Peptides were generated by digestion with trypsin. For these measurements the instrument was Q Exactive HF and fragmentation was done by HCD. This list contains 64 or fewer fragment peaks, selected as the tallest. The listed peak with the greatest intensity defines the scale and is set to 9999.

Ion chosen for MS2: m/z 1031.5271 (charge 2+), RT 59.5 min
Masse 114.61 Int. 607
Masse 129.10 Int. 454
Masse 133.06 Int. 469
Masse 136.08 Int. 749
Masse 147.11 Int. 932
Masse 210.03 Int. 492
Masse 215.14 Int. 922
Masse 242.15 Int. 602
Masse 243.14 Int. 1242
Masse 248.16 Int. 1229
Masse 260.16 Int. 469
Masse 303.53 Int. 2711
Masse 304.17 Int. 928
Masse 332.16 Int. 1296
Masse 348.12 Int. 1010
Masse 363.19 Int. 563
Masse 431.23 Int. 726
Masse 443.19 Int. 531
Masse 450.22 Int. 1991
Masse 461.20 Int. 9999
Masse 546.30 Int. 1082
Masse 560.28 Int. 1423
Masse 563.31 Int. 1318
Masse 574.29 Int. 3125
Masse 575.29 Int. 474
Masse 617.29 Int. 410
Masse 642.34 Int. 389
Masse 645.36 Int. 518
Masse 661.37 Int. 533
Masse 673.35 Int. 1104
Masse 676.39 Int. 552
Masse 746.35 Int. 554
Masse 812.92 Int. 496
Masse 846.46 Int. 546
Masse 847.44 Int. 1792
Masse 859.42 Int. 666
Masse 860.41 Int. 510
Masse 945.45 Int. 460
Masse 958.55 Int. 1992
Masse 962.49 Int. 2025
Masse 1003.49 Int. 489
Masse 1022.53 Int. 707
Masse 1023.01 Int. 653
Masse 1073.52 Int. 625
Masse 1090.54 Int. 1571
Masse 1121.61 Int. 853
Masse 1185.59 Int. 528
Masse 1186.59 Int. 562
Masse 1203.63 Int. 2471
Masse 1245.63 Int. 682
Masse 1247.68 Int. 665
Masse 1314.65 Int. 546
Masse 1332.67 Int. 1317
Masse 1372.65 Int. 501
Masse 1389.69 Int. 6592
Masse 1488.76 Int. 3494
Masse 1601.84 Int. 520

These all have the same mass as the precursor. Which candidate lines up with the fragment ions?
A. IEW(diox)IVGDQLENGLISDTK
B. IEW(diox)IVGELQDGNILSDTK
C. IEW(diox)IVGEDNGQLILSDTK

Choice B, IEW(diox)IVGELQDGNILSDTK. b and y ions matched to peaks: 15 for A, 19 for B and 16 for C.

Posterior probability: 90%
Peak identities: y1+ (147.11); y2+ (248.16); y3+ (363.19); y4+ (450.22); y5+ (563.31); y6+ (676.39); y8+ (847.44); y9+ (962.49); y10+ (1090.54); y11+ (1203.63); y12+ (1332.67); y13+ (1389.69); y14+ (1488.76); y15+ (1601.84); b2+ (243.14); b3+ (461.20); b4+ (574.29); b5+ (673.35); b7+ (859.42); y1-H2O+ (129.10); y9-NH3+ (945.45); y10-NH3+ (1073.52); y11-NH3+ (1186.59); y12-H2O+ (1314.65); y13-NH3+ (1372.65); b3-H2O+ (443.19); a2+ (215.14); a4+ (546.30); a5+ (645.36); p-H2O++ (1022.53); p-NH3++ (1023.01); internal LQ (242.15); internal W(diox)I-CO (304.17); internal W(diox)I (332.16); internal EW(diox) (348.12); internal W(diox)IV (431.23); internal EW(diox)IV (560.28)